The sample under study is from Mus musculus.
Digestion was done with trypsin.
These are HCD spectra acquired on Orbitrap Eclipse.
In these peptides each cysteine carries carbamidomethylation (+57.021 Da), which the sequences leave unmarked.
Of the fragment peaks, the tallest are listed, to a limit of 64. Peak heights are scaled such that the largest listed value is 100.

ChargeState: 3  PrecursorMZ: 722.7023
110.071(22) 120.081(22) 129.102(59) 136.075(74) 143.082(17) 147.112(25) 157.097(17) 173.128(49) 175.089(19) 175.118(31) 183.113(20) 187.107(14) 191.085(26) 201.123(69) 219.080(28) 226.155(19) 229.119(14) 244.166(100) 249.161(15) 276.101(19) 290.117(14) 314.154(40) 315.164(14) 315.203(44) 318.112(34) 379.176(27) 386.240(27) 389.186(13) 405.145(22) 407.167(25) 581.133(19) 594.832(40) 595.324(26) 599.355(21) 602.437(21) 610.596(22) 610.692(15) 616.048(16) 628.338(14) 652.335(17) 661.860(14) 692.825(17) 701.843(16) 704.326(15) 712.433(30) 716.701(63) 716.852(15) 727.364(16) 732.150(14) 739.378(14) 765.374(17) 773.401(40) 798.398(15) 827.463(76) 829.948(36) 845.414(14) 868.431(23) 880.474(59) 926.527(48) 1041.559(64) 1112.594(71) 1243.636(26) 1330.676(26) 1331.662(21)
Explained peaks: y1 (175.118) | y9++ (594.832) | y10++ (652.335) | y11++ (716.852) | y12++ (773.401) | y13++ (829.948) | y14++ (880.474) | b4 (407.167) | b8-H2O (845.414) | precursor-H2O+++ (716.701) | immonium H (110.071) | immonium Y (136.075)
Plausible peptides:
#1 [Gln->pyro-Glu]-QTGHTLLEDYQIVERPQR	probable
Elemental formula: C94H148N28O31
Cleavages seen: 7 of 17
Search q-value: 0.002
Species: Mus musculus
Order taken from the database: Q1-H4, Y10-Q17
Further peaks fit a co-eluting peptide: ISMADVDLNVAAPK [z=2] - y1 (147.112) | b2 (201.123) | y2 (244.166) | y3 (315.203) | y4 (386.240) | y7 (712.433) | y8 (827.463) | y9 (926.527) | y10 (1041.559) | y11 (1112.594) | y12 (1243.636)